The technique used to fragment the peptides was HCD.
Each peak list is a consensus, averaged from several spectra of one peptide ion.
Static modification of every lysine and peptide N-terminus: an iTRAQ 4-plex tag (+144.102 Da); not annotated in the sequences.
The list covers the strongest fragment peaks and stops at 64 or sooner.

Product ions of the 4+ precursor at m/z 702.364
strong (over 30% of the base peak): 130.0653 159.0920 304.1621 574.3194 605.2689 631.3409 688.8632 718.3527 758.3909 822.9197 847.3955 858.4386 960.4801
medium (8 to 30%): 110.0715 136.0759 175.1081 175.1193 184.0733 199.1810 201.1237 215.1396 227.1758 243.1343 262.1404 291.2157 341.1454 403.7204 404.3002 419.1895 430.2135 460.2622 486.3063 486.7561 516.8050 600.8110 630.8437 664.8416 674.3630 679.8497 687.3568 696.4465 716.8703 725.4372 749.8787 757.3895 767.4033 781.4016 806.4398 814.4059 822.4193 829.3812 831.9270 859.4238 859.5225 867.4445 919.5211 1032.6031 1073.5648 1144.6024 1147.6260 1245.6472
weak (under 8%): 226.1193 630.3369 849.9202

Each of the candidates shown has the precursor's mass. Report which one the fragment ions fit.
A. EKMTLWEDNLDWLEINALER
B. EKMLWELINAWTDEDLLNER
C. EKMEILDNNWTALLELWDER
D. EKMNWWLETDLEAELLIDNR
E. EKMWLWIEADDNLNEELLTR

Chosen: C (EKMEILDNNWTALLELWDER). Matching the b and y ions to the spectrum gives 3 for A, 2 for B, 22 for C, 3 for D and 2 for E.

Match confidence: 0.99
Marked peaks:
imm W	159.0920
y1	175.1193
internal-IL-CO	199.1810
internal-EI-CO	215.1396
internal-IL	227.1758
internal-EI	243.1343
y2	304.1621
b4^2	403.7204
y3	419.1895
b5^2	460.2622
b6^2	516.8050
b7^2	574.3194
y4	605.2689
b8^2	631.3409
b9-NH3^2	679.8497
y5	718.3527
b10^2	781.4016
b4	806.4398
b11-H2O^2	822.9197
y6-H2O	829.3812
b11^2	831.9270
y6	847.3955
b12-H2O^2	858.4386
b12^2	867.4445
b5	919.5211
y7	960.4801
b6	1032.6031
y8	1073.5648
y9	1144.6024
b7	1147.6260
y10	1245.6472